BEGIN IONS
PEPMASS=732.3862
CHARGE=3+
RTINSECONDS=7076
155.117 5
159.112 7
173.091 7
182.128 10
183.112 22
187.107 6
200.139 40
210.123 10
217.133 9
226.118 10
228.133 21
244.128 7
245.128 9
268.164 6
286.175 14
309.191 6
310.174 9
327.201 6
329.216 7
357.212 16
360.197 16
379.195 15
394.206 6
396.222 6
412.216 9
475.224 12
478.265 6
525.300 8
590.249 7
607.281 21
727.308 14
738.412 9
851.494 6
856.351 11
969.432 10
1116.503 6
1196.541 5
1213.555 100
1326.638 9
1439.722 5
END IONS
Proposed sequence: unidentified
Neutral mass: 2194.137 Da

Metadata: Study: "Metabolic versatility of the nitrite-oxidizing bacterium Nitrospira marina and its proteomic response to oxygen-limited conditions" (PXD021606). Species sampled: Nitrospira marina Nb-295. Experimental condition: strain: Nb-295; material: cells. The protease here was trypsin. Instrument: Q Exactive.